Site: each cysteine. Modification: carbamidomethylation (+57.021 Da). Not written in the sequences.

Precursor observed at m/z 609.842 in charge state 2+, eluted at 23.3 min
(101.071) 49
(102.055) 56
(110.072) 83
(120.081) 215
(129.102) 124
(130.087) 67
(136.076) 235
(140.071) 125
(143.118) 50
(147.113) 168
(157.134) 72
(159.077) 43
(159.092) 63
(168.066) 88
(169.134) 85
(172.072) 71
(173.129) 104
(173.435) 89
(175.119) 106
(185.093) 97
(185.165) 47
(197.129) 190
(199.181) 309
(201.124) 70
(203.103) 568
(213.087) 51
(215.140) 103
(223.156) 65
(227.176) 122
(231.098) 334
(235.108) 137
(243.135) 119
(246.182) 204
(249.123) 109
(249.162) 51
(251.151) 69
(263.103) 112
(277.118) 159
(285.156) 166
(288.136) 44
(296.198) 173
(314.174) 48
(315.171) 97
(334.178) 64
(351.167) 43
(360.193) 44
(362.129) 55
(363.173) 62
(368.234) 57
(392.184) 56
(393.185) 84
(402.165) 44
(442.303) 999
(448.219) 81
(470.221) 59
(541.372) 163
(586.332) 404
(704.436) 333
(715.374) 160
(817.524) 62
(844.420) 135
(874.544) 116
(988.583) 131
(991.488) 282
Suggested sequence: TENGLYVPVVK, very strong
Modified residues: none
Calculated monoisotopic mass: 1217.6656 Da
Bonds covered: 8 of 10
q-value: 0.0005
Stretches of unproven order: T1-E2, P8-V9
Fragment annotation: 442.303 y4, 203.103 a2, 231.098 b2, 704.436 y6, 136.076 imm(Y), 246.182 y2, 296.198 int(VPV), 147.113 y1, 285.156 int(NGL), 541.372 y5, 988.583 y9, 129.102 y1-H2O, 874.544 y8, 448.219 int(NGLY), 130.087 y1-NH3, 334.178 int(GLY), 817.524 y7, 102.055 imm(E), 213.087 b2-H2O, 402.165 b4, 360.193 int(YVP)

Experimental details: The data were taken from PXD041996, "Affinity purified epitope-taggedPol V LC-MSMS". Organism(s): Arabidopsis thaliana. The sample: strain: T87 cell line; material: cultured cells; genotype: stably expressing 3xFLAG-10xHis-NRPE1 and GFP; extract: anti-FLAG affinity purified Pol V complex; medium: JPL3 medium. The proteins underwent trypsin digestion. The peptide ions were fragmented by HCD; the mass spectrometer was Q Exactive.